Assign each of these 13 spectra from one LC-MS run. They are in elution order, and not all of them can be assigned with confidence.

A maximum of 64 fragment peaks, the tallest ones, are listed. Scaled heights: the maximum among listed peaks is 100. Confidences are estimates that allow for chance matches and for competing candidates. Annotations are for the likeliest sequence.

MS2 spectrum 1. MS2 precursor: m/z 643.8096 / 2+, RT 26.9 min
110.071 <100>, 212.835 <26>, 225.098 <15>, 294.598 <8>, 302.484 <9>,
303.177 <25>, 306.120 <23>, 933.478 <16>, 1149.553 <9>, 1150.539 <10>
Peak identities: {"imm(H)": 110.071, "b(2)": 225.098, "y(3)": 303.177, "y(9)": 933.478, "y(11)": 1149.553}
Top candidate: HSEPIAAYDAGR (0.90)
Backbone bonds with an ion: 4 of 11 | Residues the ladder does not order: P4-D9, A10-R12

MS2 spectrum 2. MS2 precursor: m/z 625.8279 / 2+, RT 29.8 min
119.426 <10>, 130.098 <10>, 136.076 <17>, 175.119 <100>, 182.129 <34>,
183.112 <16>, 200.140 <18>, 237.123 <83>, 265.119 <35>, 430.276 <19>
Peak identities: {"imm(Y)": 136.076, "y(1)": 175.119, "a(2)": 237.123, "b(2)": 265.119, "y(4)": 430.276}
Top candidate: TYAVDRDAAIR (0.90)
Backbone bonds with an ion: 3 of 10 | Residues the ladder does not order: T1-Y2, A3-D7, A8-I10

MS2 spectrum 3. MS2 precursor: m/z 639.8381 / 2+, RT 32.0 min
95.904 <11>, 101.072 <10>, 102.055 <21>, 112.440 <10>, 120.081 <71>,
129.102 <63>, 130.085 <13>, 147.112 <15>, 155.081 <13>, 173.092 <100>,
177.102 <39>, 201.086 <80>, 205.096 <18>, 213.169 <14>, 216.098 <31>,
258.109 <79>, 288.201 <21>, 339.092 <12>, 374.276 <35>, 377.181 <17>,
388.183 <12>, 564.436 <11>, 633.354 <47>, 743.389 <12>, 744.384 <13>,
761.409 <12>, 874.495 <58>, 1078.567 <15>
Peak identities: {"imm(Q)": 101.072, "imm(E)": 102.055, "imm(F)": 120.081, "y(1)-H2O": 129.102, "y(1)-NH3": 130.085, "y(1)": 147.112, "a(2)": 173.092, "GF-CO internal": 177.102, "b(2)": 201.086, "GF internal": 205.096, "QS internal": 216.098, "b(3)": 258.109, "y(3)": 374.276, "SGDK internal": 388.183, "y(6)": 633.354, "y(7)-NH3": 744.384, "y(7)": 761.409, "y(8)": 874.495}
Top candidate: AEGFLQSGDKVK (0.99)
Backbone bonds with an ion: 7 of 11 | Residues the ladder does not order: A1-E2, S7-D9, K10-V11

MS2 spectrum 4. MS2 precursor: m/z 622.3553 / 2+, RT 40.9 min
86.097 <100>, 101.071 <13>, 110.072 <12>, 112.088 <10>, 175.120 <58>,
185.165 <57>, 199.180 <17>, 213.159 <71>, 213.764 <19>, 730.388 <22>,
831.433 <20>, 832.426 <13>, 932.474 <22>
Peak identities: {"imm(L/I)": 86.097, "imm(R-NH3)": 112.088, "y(1)": 175.120, "a(2)": 185.165, "b(2)": 213.159, "y(8)": 730.388, "y(9)": 831.433, "y(10)": 932.474}
Top candidate: LVVTTGGTGVSPR (0.90)
Backbone bonds with an ion: 5 of 12 | Residues the ladder does not order: L1-V2, G6-P12

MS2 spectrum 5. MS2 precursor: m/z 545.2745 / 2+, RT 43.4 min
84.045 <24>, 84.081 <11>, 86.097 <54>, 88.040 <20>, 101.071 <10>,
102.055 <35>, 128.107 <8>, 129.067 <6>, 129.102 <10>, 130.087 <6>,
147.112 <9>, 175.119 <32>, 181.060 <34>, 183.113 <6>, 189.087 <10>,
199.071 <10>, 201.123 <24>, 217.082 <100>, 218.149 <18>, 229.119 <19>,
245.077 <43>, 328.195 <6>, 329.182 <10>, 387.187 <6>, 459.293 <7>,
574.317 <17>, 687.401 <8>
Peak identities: {"imm(E-H2O)": 84.045, "imm(K-NH3)": 84.081, "imm(L/I)": 86.097, "a(1)": 88.040, "imm(Q)": 101.071, "imm(E)": 102.055, "y(1)-H2O": 129.102, "y(1)-NH3": 130.087, "y(1)": 147.112, "y(2)-NH3": 201.123, "a(2)": 217.082, "y(2)": 218.149, "LD internal": 229.119, "b(2)": 245.077, "y(3)-H2O": 328.195, "y(3)-NH3": 329.182, "GTLD internal": 387.187, "y(4)": 459.293, "y(5)": 574.317, "y(6)": 687.401}
Top candidate: DEGTLDLQAK (0.99)
Backbone bonds with an ion: 6 of 9 | Residues the ladder does not order: D1-E2, G3-T4, L7-Q8

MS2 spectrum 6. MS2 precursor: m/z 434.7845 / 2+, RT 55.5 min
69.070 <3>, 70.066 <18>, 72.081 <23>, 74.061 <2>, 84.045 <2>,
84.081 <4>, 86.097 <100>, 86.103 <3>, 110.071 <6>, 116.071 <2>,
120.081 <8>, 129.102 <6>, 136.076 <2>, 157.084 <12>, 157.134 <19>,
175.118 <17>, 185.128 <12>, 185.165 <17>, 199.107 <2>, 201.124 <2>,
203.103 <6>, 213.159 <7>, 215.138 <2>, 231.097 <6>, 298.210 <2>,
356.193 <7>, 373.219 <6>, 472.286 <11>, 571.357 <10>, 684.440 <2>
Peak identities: {"imm(P)": 70.066, "imm(V)": 72.081, "imm(T)": 74.061, "imm(L/I)": 86.097, "a(2)": 157.134, "y(1)": 175.118, "b(2)": 185.128, "IV-CO internal": 185.165, "PT internal": 199.107, "IV internal": 213.159, "b(3)": 298.210, "y(3)-NH3": 356.193, "y(3)": 373.219, "y(4)": 472.286, "y(5)": 571.357, "y(6)": 684.440}
Top candidate: ALIVVPTR (0.99)
Backbone bonds with an ion: 5 of 7 | Residues the ladder does not order: A1-L2, P6-T7

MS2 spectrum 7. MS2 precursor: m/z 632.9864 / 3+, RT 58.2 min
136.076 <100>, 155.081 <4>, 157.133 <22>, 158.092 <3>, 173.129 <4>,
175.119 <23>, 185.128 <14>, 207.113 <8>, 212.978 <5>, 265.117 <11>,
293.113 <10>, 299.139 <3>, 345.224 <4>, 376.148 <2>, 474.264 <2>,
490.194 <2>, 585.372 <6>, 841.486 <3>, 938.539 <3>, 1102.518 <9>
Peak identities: {"imm(Y)": 136.076, "PG internal": 155.081, "a(2)": 157.133, "y(1)-NH3": 158.092, "y(1)": 175.119, "b(2)": 185.128, "YE-CO internal": 265.117, "YE internal": 293.113, "y(3)": 345.224, "y(4)": 474.264, "PGYGD internal": 490.194, "y(10)-NH3": 1102.518}
Top candidate: LAYETSLPGYGDREVAR (0.90)
Backbone bonds with an ion: 4 of 16 | Residues the ladder does not order: L1-A2, Y3-R13, V15-A16

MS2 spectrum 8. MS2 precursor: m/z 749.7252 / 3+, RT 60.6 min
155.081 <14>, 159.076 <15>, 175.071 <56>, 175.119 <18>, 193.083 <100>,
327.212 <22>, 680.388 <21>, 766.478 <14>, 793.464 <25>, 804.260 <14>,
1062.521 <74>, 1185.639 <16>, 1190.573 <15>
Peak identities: {"PG internal": 155.081, "TG internal": 159.076, "y(2)-H2O": 175.071, "y(2)": 193.083, "b(3)": 327.212, "b(6)": 680.388, "b(7)": 793.464, "y(10)": 1062.521, "b(11)": 1185.639, "y(12)": 1190.573}
Top candidate: IGRPQQLYTGAPARDYPGLSS (0.90)
Backbone bonds with an ion: 6 of 20 | Residues the ladder does not order: I1-R3, P4-Q6, Y8-T9, G10-A11, P12-L19

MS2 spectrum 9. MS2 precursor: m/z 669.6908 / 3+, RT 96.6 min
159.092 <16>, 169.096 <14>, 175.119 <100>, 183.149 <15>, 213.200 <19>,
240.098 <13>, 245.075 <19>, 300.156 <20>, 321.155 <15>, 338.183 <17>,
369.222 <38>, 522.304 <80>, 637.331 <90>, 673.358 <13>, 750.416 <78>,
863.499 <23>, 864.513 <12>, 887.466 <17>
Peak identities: {"y(1)": 175.119, "DE internal": 245.075, "IDA internal": 300.156, "y(2)-NH3": 321.155, "y(2)": 338.183, "y(4)": 522.304, "y(5)": 637.331, "y(6)": 750.416, "y(7)": 863.499, "b(8)": 887.466}
Top candidate: IKVNSMVDEQIIDALYR (0.99)
Backbone bonds with an ion: 7 of 16 | Residues the ladder does not order: I1-D8, E9-Q10, A14-L15

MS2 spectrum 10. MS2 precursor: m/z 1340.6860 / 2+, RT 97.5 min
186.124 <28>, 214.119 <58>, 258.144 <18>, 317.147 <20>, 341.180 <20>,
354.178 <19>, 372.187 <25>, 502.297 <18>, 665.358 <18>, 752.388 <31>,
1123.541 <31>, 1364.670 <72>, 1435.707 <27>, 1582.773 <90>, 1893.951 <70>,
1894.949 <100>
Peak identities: {"a(2)": 186.124, "b(2)": 214.119, "VTG internal": 258.144, "b(4)-H2O": 354.178, "b(4)": 372.187, "y(5)": 502.297, "y(6)": 665.358, "y(7)": 752.388, "y(11)": 1123.541, "y(14)": 1364.670, "y(15)": 1435.707, "y(16)": 1582.773, "y(19)": 1893.951, "y(19) 13C": 1894.949}
Top candidate: NVTGVTTNPTIFAGALANGESYAGQVK (0.90)
Backbone bonds with an ion: 10 of 26 | Residues the ladder does not order: N1-V2, T3-G4, V5-N8, P9-I11, G14-L16, A17-E20, A23-K27

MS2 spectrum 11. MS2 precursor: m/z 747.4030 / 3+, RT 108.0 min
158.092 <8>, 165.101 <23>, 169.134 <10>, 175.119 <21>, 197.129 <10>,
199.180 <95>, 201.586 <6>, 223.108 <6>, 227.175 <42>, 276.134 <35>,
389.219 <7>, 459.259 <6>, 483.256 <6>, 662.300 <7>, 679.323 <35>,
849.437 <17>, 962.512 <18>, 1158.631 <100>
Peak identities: {"y(1)-NH3": 158.092, "PV-CO internal": 169.134, "y(1)": 175.119, "PV internal": 197.129, "a(2)": 199.180, "b(2)": 227.175, "FQ internal": 276.134, "IFQ internal": 389.219, "y(5)-NH3": 662.300, "y(5)": 679.323, "y(7)": 849.437, "y(8)": 962.512, "y(10)": 1158.631}
Top candidate: IIFQLNDTHPVIAVPEFMR (0.90)
Backbone bonds with an ion: 6 of 18 | Residues the ladder does not order: F3-H9, P10-V11, A13-V14, P15-M18

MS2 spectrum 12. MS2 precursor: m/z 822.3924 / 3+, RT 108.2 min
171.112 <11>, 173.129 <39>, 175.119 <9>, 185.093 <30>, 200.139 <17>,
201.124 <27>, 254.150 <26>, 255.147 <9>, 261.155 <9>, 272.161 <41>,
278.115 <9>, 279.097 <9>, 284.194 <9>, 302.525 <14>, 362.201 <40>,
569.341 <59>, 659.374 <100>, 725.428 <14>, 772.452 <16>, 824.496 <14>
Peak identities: {"a(2)": 173.129, "y(1)": 175.119, "PS internal": 185.093, "b(2)": 201.124, "b(3)-H2O": 254.150, "y(2)-NH3": 255.147, "b(3)": 272.161, "YD internal": 279.097, "y(5)": 569.341, "y(7)": 725.428}
Top candidate: SLAAAC(cam)DEFEAYDSLPGVPSLPR (0.60); alternatively none of these (0.40)

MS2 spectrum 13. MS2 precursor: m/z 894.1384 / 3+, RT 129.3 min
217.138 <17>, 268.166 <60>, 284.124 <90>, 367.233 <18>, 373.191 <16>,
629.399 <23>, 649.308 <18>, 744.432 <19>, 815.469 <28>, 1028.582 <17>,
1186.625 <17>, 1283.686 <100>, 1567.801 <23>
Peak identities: {"a(2)": 217.138, "VPA internal": 268.166, "PAD internal": 284.124, "VPAV internal": 367.233, "b(3)": 373.191, "y(5)": 629.399, "b(5)": 649.308, "y(6)": 744.432, "y(7)": 815.469, "y(9)": 1028.582, "y(11)": 1186.625, "y(12)": 1283.686}
Top candidate: MIQFEVPAVVPADPSANVADLLVER (0.90)
Backbone bonds with an ion: 8 of 24 | Residues the ladder does not order: M1-Q3, F4-E5, V6-D13, S15-A16, N17-V18, L21-R25

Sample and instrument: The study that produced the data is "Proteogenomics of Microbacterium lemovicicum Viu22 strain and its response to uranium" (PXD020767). The sample was sourced from Microbacterium sp. LEw-1055. Recorded for this sample: strain: Viu22. The peptides come from proteins digested with trypsin. The instrument was Q Exactive HF.